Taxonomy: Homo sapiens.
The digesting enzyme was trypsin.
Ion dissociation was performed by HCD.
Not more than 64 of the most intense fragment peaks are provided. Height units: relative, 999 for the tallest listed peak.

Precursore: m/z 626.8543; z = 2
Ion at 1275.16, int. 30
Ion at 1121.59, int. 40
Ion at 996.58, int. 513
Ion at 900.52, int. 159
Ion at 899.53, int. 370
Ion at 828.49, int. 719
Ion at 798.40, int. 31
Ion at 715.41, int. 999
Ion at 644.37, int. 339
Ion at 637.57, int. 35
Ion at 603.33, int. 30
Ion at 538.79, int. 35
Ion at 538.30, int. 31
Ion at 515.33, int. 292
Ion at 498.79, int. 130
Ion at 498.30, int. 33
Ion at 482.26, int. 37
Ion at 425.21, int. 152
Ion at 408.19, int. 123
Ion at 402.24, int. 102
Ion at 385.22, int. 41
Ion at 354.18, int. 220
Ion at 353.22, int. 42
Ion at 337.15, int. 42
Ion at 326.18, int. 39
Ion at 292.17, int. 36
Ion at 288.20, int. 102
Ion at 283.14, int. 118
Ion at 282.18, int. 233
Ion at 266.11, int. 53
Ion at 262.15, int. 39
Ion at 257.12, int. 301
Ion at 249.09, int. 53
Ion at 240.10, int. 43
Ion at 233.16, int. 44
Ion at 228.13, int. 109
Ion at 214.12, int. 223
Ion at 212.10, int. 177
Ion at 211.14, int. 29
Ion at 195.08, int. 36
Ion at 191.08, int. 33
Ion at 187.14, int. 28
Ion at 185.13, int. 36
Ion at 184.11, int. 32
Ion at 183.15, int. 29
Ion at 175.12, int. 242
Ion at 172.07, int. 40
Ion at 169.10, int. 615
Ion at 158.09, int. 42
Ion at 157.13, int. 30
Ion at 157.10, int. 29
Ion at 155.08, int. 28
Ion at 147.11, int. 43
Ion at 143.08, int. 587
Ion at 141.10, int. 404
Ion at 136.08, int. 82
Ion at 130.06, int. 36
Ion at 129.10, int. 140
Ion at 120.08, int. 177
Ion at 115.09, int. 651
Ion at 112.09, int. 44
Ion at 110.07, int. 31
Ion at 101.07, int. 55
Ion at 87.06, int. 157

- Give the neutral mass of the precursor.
  In daltons, 1251.694, from (m/z − 1.00728) × 2.

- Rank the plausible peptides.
  (carb)-VNPALAELNLR, probability 0.99

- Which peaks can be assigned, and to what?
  {"715.41": "y6", "828.49": "y7", "115.09": "a1", "169.10": "int. PA", "143.08": "b1", "996.58": "y9", "141.10": "int. PA-CO", "899.53": "y8", "644.37": "y5", "257.12": "b2", "515.33": "y4", "175.12": "y1", "282.18": "int. PAL", "354.18": "b3", "212.10": "int. NP", "87.06": "immonium N", "425.21": "b4", "498.79": "y9++", "408.19": "b4-NH3", "283.14": "int. NPA", "228.13": "int. LN", "402.24": "y3", "288.20": "y2", "112.09": "immonium R-NH3", "240.10": "b2-NH3", "337.15": "b3-NH3", "158.09": "y1-NH3", "353.22": "int. PALA", "385.22": "y3-NH3", "326.18": "a3", "482.26": "int. PALAE", "185.13": "int. AL", "498.30": "y4-NH3", "184.11": "int. NP-CO", "157.13": "int. AL-CO"}

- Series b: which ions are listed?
  b1, b2, b3 and b4.